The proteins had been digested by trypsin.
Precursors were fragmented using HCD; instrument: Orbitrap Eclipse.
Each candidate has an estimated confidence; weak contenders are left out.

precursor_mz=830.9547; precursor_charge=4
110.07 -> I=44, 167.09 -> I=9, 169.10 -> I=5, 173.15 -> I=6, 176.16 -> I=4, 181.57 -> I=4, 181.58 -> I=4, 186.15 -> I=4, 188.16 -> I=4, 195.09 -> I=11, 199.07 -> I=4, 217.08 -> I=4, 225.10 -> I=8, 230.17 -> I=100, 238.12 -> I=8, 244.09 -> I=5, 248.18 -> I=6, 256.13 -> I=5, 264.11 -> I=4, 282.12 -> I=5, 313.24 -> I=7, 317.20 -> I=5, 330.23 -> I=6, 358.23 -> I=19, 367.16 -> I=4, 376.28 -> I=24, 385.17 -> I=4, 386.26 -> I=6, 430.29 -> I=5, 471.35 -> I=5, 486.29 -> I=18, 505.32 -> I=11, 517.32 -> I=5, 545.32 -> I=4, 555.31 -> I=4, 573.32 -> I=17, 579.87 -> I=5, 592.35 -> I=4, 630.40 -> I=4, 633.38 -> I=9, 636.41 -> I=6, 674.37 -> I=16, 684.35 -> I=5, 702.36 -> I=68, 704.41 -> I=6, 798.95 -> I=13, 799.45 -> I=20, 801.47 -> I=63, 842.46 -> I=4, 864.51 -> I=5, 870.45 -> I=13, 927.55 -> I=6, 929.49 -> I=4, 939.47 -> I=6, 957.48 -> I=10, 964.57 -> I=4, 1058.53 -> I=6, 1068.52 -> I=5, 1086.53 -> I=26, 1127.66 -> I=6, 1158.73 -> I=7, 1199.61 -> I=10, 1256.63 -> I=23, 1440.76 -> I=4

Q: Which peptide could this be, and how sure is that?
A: (tmt)-QQSEPASELGHSLNENVLK(tmt)PAQEK(tmt) (0.99)

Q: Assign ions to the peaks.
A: 230.17 -> whole tag, 702.36 -> b4, 801.47 -> y5, 110.07 -> immonium H, 1086.53 -> b8, 376.28 -> y1, 1256.63 -> b10, 358.23 -> b1, 486.29 -> b2, 573.32 -> b3, 674.37 -> a4, 870.45 -> b6, 195.09 -> GH internal, 505.32 -> y2, 1199.61 -> b9, 957.48 -> b7, 167.09 -> GH-CO internal, 633.38 -> y3, 238.12 -> PAS-H2O internal, 225.10 -> HS internal, 1158.73 -> y6, 330.23 -> a1, 636.41 -> y7++, 939.47 -> b7-H2O, 704.41 -> y4, 1058.53 -> a8, 579.87 -> y6++, 864.51 -> y11++, 244.09 -> NE internal, 282.12 -> GHS internal, 471.35 -> LK(tmt) internal, 684.35 -> b4-H2O, 169.10 -> PA internal, 1068.52 -> b8-H2O, 256.13 -> PAS internal, 217.08 -> SE internal, 385.17 -> SEPA internal, 555.31 -> b3-H2O, 264.11 -> GHS-H2O internal, 545.32 -> a3, 929.49 -> a7, 199.07 -> SE-H2O internal, 964.57 -> y13++, 842.46 -> a6

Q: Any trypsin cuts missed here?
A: None.